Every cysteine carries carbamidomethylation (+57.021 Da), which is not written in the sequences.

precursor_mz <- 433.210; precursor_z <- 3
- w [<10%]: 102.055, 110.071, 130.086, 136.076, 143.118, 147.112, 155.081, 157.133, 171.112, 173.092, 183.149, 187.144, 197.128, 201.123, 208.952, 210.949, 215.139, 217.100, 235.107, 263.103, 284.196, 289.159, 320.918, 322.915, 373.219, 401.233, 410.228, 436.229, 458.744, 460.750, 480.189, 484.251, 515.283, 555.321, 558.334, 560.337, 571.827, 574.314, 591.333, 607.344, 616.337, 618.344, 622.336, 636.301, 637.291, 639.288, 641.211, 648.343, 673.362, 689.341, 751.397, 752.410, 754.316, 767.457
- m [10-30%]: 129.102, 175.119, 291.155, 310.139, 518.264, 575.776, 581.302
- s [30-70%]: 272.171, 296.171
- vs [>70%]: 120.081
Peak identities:
m/z 175.12: y1 +R
m/z 591.33: y4 +PYR
m/z 296.17: y4++
m/z 410.23: y6++ +LD
m/z 460.75: y7++ +T
m/z 518.26: y8++ +D
m/z 575.78: y9++ +D
m/z 263.10: b2 +FD
m/z 574.31: y4-NH3
m/z 689.34: y5-NH3
m/z 235.11: a2
m/z 187.14: int(TL-CO)
m/z 197.13: int(TL-H2O)
m/z 215.14: int(TL)
m/z 120.08: imm(F)
m/z 136.08: imm(Y)
Peptide call: FDDTLDPYRR, 99%
Modifications: none; Monoisotopic mass: 1296.6099 Da; From protein: General stress protein 17M-like domain-containing protein (RL1164, Q1MK49); Species: Rhizobium johnstonii; Measured neutral mass: 1296.608 Da; Residues whose order the peaks leave open: L5-D6, P7-R9

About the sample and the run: The protein sample was treated with trypsin for digestion. For these measurements the instrument was Orbitrap Exploris 480 and fragmentation was done by HCD.